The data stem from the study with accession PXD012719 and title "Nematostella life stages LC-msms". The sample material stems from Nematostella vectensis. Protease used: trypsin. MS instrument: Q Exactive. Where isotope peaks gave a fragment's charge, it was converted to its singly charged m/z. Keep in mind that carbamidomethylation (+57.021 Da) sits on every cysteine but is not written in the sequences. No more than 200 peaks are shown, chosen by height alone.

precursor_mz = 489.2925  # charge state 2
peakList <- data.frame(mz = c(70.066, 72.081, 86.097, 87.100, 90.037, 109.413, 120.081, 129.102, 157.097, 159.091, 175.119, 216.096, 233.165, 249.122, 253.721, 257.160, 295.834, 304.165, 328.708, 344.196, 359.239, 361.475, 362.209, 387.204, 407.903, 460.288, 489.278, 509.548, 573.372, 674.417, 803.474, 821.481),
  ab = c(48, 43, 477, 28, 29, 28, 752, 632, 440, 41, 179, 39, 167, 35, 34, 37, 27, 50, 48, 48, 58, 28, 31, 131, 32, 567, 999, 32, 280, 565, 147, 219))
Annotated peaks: 175.119: y1 +R, 359.239: y3 +AL, 460.288: y4 +T, 573.372: y5 +L, 674.417: y6 +T, 821.481: y7 +F, 157.097: b1 +[Carbamyl]-L, 304.165: b2 +F, 803.474: b7, 328.708: y6-H2O^2+, 387.204: b3-H2O, 129.102: a1, 249.122: int FT, 344.196: int FTL-H2O, 362.209: int FTL, 86.097: immonium L/I, 120.081: immonium F, 87.100: immonium L/I 13C
Candidate sequences:
  [Carbamyl]-LFTLTALR (prob. 90%)
Modifications: carbamylation on the N-terminus | Elemental formula: C45H76N12O12 | Intensity explained: 75% | Cleavages seen: 6 of 7 | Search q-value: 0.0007 | Source protein: Probable glutamine--tRNA ligase (NEMVEDRAFT_v1g167786, A7S8N2) | Precursor neutral mass: 976.570 Da